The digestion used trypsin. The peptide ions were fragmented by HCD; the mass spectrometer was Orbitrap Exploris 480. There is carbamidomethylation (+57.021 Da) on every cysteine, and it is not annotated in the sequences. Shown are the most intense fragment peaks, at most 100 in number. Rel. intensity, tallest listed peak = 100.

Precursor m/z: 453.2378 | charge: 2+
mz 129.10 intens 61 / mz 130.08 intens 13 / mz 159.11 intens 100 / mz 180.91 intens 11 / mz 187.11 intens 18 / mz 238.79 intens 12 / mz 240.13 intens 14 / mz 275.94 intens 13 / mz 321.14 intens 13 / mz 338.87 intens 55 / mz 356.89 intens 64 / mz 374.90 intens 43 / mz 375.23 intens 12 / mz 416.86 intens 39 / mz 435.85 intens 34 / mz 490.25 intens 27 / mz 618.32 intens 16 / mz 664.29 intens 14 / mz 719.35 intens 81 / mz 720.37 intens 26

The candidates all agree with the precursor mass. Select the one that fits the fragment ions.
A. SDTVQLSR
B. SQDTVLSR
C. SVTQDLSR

C
b and y ions that find a matching peak: 1 for A, 1 for B and 4 for C.

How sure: 99%
Interpreted peaks:
- 159.11: a2
- 490.25: y4
- 187.11: b2
- 618.32: y5
- 375.23: y3